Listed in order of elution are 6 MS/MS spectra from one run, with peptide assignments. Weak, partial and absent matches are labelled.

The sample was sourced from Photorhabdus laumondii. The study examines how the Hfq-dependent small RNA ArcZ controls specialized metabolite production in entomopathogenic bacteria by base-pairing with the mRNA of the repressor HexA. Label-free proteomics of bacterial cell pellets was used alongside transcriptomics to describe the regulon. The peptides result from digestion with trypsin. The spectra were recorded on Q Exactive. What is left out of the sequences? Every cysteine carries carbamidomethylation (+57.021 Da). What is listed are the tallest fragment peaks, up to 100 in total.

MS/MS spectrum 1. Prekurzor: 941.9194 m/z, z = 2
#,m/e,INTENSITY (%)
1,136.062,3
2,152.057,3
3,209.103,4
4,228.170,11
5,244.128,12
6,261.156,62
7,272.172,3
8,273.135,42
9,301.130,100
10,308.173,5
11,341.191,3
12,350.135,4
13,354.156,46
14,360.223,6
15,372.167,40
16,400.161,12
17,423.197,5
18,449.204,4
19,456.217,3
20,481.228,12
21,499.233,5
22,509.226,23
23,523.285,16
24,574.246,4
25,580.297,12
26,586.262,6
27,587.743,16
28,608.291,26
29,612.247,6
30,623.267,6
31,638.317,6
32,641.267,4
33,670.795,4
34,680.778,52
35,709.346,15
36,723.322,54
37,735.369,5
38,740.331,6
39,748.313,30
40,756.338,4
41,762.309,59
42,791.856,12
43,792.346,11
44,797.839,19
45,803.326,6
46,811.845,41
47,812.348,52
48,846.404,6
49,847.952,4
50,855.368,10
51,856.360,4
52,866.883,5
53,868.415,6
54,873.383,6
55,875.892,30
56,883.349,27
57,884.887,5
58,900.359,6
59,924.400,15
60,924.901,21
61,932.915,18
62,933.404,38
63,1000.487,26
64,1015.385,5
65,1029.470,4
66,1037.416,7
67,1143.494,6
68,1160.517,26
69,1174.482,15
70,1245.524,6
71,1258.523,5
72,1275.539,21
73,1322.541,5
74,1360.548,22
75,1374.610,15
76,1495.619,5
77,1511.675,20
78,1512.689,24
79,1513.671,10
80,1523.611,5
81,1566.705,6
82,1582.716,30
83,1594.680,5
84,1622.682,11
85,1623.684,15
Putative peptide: no reliable match

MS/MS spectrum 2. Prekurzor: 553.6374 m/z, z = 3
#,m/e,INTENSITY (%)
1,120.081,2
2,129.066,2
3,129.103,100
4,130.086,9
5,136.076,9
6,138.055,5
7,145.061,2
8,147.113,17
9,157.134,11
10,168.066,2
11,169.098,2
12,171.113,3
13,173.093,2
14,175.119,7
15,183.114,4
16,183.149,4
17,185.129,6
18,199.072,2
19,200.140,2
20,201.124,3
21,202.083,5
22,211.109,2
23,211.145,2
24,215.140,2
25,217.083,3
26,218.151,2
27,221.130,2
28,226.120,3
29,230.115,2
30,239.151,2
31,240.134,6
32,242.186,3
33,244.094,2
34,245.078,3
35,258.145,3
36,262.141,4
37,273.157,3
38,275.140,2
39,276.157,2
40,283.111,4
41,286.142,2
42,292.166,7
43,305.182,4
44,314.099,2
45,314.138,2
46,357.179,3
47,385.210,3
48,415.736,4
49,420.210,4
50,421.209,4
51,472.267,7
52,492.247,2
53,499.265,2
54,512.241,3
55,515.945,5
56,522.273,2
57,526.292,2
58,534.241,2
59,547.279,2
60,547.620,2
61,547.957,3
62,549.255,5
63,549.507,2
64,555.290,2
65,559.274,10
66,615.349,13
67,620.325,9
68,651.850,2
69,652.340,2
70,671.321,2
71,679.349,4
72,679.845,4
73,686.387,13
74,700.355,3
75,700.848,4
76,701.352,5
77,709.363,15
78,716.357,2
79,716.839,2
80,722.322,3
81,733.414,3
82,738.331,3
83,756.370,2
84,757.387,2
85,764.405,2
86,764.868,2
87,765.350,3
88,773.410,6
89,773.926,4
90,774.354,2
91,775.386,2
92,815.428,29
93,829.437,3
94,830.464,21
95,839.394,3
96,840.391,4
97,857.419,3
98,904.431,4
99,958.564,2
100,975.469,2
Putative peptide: no peptide assigned
Several fragments fit a peptide of similar m/z: YKEAPEITR (2+), giving y1 175.119, b2 292.166, b3 421.209, b4 492.247, y5 615.349, y6 686.387, y7 815.428

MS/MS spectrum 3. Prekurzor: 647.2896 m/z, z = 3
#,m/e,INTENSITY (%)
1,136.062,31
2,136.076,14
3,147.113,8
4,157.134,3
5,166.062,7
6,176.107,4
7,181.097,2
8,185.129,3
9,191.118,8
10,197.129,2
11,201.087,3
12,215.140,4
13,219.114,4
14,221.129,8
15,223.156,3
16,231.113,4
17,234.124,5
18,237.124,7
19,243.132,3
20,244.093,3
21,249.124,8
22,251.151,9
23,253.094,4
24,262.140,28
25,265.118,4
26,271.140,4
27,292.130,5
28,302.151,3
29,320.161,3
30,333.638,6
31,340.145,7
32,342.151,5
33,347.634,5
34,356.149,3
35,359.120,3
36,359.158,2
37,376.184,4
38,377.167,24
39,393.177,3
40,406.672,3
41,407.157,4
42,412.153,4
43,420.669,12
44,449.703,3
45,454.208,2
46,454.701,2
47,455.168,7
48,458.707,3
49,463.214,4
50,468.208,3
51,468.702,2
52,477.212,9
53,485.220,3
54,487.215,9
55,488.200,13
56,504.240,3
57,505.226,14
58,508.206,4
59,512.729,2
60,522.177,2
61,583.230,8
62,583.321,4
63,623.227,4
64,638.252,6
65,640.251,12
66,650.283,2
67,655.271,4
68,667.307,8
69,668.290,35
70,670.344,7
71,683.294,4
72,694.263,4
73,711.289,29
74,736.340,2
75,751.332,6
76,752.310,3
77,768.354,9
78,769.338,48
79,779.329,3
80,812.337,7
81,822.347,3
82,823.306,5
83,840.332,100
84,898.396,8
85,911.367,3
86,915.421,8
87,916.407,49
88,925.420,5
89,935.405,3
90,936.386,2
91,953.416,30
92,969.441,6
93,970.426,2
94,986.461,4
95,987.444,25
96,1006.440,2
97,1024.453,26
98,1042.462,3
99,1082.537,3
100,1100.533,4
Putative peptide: no reliable match

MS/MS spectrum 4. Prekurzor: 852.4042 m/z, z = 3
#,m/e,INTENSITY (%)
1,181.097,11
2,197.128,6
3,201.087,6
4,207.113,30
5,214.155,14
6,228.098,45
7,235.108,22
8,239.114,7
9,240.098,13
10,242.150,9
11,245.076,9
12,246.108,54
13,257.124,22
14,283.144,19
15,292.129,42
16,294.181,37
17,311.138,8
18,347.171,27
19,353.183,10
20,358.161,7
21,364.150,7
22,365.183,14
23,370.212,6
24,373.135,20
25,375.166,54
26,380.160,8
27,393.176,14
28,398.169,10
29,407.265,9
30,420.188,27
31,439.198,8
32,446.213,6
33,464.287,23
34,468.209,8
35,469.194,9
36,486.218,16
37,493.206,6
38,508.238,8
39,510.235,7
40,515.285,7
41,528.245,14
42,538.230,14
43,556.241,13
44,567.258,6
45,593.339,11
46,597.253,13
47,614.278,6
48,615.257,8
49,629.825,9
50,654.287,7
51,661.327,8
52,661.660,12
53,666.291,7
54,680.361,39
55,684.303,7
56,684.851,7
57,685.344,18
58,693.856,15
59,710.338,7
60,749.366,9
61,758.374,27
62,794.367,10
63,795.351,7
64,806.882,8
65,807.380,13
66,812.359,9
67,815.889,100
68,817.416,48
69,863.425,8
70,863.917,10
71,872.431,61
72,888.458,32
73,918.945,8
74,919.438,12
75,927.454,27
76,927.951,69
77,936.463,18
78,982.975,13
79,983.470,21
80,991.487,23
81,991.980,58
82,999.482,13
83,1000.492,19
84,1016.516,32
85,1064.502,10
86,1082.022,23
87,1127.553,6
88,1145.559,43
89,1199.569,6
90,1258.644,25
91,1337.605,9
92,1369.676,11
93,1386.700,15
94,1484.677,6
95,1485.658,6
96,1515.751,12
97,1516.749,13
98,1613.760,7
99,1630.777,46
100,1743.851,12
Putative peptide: unknown

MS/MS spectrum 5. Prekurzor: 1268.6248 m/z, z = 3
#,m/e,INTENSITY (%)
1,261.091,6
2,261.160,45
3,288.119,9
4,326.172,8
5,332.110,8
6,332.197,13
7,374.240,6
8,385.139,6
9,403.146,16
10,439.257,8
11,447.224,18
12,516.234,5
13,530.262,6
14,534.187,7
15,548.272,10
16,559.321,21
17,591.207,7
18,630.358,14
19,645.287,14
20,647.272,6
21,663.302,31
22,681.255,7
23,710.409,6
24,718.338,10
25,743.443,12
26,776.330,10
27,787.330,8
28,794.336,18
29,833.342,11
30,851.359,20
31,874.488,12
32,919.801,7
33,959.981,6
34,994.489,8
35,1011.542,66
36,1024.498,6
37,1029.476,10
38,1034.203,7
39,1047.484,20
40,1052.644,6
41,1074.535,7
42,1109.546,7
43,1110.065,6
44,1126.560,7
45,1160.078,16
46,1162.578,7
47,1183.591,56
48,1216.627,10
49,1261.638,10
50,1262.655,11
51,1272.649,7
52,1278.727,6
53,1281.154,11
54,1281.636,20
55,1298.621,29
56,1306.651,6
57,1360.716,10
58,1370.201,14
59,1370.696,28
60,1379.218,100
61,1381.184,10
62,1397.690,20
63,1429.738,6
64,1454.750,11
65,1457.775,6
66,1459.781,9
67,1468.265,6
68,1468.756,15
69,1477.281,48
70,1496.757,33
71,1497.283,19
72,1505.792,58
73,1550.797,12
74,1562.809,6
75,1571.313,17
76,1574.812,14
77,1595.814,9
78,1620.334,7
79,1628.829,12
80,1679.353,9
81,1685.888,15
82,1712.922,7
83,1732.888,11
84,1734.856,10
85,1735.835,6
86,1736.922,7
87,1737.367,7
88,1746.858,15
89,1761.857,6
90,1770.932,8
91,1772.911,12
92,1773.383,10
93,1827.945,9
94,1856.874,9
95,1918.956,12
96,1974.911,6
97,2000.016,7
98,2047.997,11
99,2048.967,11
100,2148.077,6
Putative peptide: unknown

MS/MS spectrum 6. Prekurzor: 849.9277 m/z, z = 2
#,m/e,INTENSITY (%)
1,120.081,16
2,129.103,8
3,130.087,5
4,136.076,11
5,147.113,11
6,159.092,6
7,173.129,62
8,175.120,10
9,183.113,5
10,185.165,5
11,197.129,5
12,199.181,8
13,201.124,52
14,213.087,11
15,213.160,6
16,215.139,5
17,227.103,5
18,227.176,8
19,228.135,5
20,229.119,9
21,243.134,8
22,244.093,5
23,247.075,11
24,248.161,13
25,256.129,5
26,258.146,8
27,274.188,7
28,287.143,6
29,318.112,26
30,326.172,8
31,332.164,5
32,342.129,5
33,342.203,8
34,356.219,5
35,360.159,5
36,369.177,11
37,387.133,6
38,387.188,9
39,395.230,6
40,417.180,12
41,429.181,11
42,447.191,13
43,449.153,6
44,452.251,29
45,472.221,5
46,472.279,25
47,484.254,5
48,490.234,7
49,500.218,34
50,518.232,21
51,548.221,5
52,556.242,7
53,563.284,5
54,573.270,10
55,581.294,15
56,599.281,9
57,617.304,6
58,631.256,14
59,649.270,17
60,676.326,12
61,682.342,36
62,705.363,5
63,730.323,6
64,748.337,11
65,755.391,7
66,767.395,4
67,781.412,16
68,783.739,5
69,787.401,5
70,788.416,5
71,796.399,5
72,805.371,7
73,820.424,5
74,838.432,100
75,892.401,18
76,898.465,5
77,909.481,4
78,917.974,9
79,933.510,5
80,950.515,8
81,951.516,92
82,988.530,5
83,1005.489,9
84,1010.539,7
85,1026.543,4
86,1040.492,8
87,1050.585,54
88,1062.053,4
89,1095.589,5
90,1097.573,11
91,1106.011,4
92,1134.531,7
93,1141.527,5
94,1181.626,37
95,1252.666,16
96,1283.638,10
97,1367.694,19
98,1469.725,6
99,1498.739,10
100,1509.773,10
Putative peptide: unknown